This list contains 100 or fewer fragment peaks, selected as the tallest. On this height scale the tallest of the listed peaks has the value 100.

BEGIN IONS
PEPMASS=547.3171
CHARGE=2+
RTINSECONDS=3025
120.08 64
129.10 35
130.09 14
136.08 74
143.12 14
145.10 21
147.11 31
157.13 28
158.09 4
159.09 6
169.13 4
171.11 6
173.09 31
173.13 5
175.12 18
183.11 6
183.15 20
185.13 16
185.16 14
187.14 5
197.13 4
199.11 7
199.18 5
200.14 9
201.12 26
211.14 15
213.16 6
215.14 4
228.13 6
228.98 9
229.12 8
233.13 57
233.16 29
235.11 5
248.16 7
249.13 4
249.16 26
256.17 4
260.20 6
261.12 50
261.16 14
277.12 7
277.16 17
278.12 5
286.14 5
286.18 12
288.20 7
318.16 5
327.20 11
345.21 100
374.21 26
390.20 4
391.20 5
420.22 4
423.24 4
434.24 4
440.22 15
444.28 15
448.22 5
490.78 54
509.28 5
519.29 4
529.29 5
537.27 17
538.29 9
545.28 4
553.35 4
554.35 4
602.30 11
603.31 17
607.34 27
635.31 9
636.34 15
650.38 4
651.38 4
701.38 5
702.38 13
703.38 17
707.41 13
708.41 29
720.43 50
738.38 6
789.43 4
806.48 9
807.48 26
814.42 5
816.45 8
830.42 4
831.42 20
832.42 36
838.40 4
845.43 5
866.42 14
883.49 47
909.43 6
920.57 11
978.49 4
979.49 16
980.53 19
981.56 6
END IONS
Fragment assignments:
129.10: y1-H2O
130.09: y1-NH3
136.08: imm(Y)
147.11: y1
183.15: a2
211.14: b2
248.16: y2
327.20: y3-H2O
345.21: y3
374.21: b3
440.22: YIY internal
444.28: y4
490.78: y8^2
537.27: PYIY internal
607.34: y5
636.34: PYIYV internal
720.43: y6
883.49: y7
Peptide: IPYIYVPTK
Certainty: almost certain
Modified residues: none; Precursor mass error: -2.1 ppm; Explained intensity: 37%; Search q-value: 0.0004; Neutral mass: 1092.620 Da

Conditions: Sample details: organism: Metallosphaera javensis and Candidatus Micrarchaeota ARM-1; material: whole cells; treatment: co-culture with symbiont ARM-1. Proteolysis: trypsin. Precursors were fragmented using HCD; instrument: Orbitrap Exploris 480.